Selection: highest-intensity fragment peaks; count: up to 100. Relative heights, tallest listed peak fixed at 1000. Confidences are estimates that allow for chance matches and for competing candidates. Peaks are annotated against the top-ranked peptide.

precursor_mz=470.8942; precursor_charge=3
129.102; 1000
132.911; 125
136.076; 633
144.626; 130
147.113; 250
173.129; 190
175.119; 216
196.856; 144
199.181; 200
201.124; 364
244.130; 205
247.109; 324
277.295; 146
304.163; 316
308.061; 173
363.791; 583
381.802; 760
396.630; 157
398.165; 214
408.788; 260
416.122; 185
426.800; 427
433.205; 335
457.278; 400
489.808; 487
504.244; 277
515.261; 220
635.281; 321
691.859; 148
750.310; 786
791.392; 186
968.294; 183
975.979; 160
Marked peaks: y1 +R 175.119 | y2 +E 304.163 | y3 +E 433.205 | y4 +A 504.244 | y5 +M 635.281 | y6 +D 750.310 | b5-H2O 515.261 | immonium Y 136.076
Best match: QYAGLKDMAEER, probability 99%
Modified residues: none
Formula: C59H95N17O21S
Calculated mass: 1409.6609 Da
Precursor mass error: -0.1 ppm
Intensity explained: 30%
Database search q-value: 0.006
Neutral mass: 1409.661 Da

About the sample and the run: Enzymatic digestion was performed using trypsin. Source instrument: Orbitrap Fusion Lumos.